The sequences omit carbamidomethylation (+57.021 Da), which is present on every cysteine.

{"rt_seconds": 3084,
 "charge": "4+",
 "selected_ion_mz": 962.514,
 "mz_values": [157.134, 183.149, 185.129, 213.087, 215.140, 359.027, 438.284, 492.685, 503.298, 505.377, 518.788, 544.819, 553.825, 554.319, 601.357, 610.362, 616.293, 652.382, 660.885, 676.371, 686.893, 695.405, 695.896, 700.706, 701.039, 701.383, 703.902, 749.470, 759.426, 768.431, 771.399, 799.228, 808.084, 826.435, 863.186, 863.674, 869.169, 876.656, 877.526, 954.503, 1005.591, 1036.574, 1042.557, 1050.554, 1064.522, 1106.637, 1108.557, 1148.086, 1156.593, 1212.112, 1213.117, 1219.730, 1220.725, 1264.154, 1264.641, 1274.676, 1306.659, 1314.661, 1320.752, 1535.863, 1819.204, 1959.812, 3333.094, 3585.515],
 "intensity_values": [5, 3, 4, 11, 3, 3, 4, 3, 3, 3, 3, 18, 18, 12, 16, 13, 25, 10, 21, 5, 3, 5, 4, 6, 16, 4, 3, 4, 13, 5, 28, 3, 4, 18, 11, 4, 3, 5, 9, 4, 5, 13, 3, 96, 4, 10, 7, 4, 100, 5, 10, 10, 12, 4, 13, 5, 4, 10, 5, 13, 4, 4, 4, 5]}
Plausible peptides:
- ALPRPLTQQTLTSQPDPSSEERPPALPLPLPGGEEK	90%
Mods: none; Monoisotopic mass: 3846.0163 Da; Share of listed intensity explained: 78%; Backbone bonds with an ion: 13 of 35; Species: Homo sapiens; Precursor neutral mass: 3846.027 Da
Assigned peaks: 1156.59 is y22(2+), 1050.55 is y20(2+), 771.40 is y22(3+), 616.29 is y6, 660.89 is b12(2+), 544.82 is b10-H2O(2+), 553.83 is b10(2+), 826.44 is y8, 601.36 is b11-H2O(2+), 1036.57 is y10, 1535.86 is b14, 610.36 is b11(2+), 759.43 is b14-H2O(2+), 1220.73 is b11+i, 213.09 is int. PD, 1219.73 is b11, 1106.64 is b10, 652.38 is b12-NH3(2+), 1314.66 is y25(2+), 877.53 is b8, 700.71 is y20(3+), 1005.59 is b9, 768.43 is b14(2+), 1212.11 is y23-NH3(2+), 157.13 is a2, 695.41 is b13-H2O(2+), 1320.75 is b12, 438.28 is b4, 1148.09 is y22-NH3(2+), 1264.15 is y24(2+), 749.47 is b7, 695.90 is b13-NH3(2+), 185.13 is b2, 503.30 is b9(2+), 518.79 is y10(2+), 215.14 is int. LT

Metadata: The sample comes from Homo sapiens. MS/MS fragmentation: HCD.